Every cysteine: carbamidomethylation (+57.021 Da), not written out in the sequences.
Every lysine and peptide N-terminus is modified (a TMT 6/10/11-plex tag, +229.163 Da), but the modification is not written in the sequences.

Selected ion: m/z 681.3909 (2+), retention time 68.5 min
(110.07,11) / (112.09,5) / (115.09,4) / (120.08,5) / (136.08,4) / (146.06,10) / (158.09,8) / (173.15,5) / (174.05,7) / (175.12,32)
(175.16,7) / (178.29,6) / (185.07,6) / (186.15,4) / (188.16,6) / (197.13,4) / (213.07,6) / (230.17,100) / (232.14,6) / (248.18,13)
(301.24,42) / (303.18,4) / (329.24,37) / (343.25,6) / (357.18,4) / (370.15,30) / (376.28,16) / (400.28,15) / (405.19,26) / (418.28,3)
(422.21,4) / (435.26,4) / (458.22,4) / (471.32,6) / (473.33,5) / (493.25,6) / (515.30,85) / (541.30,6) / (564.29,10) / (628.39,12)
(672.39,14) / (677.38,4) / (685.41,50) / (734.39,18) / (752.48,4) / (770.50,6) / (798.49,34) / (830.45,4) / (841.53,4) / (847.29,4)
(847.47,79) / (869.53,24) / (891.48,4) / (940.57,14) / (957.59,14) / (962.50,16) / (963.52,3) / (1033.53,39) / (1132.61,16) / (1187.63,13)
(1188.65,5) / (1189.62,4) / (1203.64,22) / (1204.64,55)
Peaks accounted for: 175.12 y1 +R, 232.14 y2 +G, 422.21 y3 +W(kyn), 493.25 y4 +A, 564.29 y5 +A, 677.38 y6 +L, 734.39 y7 +G, 847.47 y8 +I, 962.50 y9 +D, 1033.53 y10 +A, 329.24 b1 +V, 400.28 b2 +A, 515.30 b3 +D, 628.39 b4 +I, 685.41 b5 +G, 798.49 b6 +L, 869.53 b7 +A, 940.57 b8 +A, 158.09 y1-NH3, 405.19 y3-NH3, 830.45 y8-NH3, 301.24 a1, 770.50 a6, 841.53 a7, 672.39 p-H2O++, 112.09 imm. R-NH3, 230.17 cleaved tag
Candidate sequences:
  VADIGLAAW(kyn)GR: probable, 90%
Theoretical neutral mass: 1360.7666 Da
Precursor error: +0.5 ppm
Explained intensity: 68%
Backbone bonds with an ion: 10 of 10

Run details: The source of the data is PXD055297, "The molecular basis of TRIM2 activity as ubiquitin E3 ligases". Organisms in this study: Homo sapiens and Mus musculus. Experimental condition: method: TMT isobaric labelling, high pH reversed-phase fractionation, nanoLC-MS/MS DDA; fraction: fraction 3. The protein sample was treated with trypsin for digestion. The data were collected using HCD fragmentation.